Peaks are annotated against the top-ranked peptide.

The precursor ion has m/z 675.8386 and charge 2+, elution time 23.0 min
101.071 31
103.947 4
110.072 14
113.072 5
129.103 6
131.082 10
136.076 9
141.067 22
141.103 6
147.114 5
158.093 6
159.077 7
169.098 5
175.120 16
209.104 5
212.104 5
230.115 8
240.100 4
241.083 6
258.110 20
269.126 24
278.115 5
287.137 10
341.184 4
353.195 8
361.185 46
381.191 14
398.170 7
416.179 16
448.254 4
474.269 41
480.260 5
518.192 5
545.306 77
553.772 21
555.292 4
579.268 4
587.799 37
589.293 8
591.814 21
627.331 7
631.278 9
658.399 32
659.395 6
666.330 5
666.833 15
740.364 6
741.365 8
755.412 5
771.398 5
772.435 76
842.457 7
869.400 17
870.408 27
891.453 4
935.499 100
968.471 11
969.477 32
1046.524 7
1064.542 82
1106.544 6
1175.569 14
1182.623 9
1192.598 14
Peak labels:
mz,ion
175.120,y1
361.185,y3
474.269,y4
545.306,y5
772.435,y7
935.499,y8
1064.542,y9
1192.598,y10
159.077,b2
287.137,b3
416.179,b4
158.093,y1-NH3
755.412,y7-NH3
1046.524,y9-H2O
1175.569,y10-NH3
587.799,y10-H2O 2+
141.067,b2-H2O
269.126,b3-H2O
398.170,b4-H2O
131.082,a2
666.833,precursor-H2O 2+
212.104,internal TQ-H2O
230.115,internal TQ
240.100,internal QE-H2O
258.110,internal QE
278.115,internal YN
101.071,imm Q
136.076,imm Y
Candidate: GTQEYNLALGER
Assignment confidence: secure
Mods: none | Calculated mass: 1349.6575 Da | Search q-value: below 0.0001 | Source protein: Peptidoglycan-associated lipoprotein (pal, Q726K3) | Residues whose order the peaks leave open: G1-T2, N6-L7, G10-E11

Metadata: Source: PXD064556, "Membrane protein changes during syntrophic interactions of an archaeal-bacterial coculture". The study covers Nitratidesulfovibrio vulgaris str. Hildenborough and Methanococcus maripaludis S2. The sample: material: whole cells; medium: CCMA medium, anaerobic, 37 °C; time: stationary phase. Proteolysis: trypsin. Acquisition details: instrument Orbitrap Exploris 480, fragmentation HCD.